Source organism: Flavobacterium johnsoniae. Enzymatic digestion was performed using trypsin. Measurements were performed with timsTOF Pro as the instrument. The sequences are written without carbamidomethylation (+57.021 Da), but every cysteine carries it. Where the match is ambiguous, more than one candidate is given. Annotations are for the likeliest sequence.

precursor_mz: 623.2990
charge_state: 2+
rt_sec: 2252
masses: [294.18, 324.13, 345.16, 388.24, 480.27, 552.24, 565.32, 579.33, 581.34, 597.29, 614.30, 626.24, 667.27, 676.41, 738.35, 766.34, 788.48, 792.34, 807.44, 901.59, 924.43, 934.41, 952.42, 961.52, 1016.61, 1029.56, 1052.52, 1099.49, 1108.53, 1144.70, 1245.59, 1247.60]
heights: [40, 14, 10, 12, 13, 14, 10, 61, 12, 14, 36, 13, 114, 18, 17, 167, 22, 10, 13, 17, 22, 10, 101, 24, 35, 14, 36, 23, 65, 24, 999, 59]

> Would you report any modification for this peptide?
No modification to report.

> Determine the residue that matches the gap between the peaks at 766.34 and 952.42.
Peak-to-peak difference 186.08; matches tryptophan (W), residue mass 186.08.

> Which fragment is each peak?
294.18 y2, 480.27 y3, 579.33 y4, 807.44 y6, 1108.53 y9, 324.13 b3, 552.24 b5, 667.27 b6, 766.34 b7, 952.42 b8, 1099.49 b9, 934.41 b8-H2O, 924.43 a8, 614.30 precursor-H2O++, 1245.59 precursor

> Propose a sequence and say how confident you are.
HGEDLDVWFK
Estimated confidence: very high
Alternatives: none

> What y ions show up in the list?
y2, y3, y4, y6 and y9.

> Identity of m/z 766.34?
The ion at m/z 766.34 is b7, corresponding to the first 7 residues (HGEDLDV), charge 1+.